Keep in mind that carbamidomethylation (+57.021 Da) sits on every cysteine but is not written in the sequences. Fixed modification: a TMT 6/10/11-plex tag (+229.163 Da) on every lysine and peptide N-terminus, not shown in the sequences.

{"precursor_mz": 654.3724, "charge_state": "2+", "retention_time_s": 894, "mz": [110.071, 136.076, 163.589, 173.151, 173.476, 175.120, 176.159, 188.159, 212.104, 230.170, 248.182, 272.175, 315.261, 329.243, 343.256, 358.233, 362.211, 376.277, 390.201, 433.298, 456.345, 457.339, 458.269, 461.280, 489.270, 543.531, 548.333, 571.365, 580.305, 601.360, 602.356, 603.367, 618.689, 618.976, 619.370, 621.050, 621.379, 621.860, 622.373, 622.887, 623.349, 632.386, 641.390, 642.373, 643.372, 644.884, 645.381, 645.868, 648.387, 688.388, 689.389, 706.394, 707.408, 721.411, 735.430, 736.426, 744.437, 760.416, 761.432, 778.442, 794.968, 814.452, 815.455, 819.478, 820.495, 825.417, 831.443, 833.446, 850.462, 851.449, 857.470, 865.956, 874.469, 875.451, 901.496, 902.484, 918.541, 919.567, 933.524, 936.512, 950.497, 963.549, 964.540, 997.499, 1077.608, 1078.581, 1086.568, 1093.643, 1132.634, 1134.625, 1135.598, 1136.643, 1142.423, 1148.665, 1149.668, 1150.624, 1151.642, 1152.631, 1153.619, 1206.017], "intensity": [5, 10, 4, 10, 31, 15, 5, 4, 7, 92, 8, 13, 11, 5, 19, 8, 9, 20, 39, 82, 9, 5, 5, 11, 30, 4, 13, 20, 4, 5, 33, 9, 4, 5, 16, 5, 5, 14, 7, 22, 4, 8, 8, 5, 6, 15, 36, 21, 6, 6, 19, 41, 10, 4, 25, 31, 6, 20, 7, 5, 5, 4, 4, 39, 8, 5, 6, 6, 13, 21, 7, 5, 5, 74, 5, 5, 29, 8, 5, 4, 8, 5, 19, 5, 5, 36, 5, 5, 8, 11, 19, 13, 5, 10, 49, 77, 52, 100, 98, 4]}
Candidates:
  CVLSADGK, 99%
Modifications: only the fixed ones
Calculated monoisotopic mass: 1306.7321 Da
Precursor error: -1.4 ppm
Explained intensity: 35%
Bonds covered: 7 of 7
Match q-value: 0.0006
Neutral mass: 1306.730 Da
Specificity: one end was not made by the enzyme
Order not shown by the fragments: none
Labelled peaks: intact tag 230.170; a1 362.211; y1 376.277; b1 390.201; y2 433.298; a2 461.280; b2 489.270; y3 548.333; y4-H2O 601.360; b3 602.356; y4 619.370; precursor-NH3^2 645.868; y5-H2O 688.388; b4 689.389; y5 706.394; b5 760.416; y6 819.478; b6 875.451; y7 918.541

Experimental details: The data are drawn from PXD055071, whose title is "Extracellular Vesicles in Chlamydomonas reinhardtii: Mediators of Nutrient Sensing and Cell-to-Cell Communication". The sample was taken from Chlamydomonas reinhardtii. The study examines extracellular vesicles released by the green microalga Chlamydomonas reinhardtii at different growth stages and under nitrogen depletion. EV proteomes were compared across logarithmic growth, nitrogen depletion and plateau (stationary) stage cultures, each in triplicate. Recorded for this sample: material: extracellular vesicles from culture medium. Digest: trypsin. Setup: Orbitrap Fusion, HCD.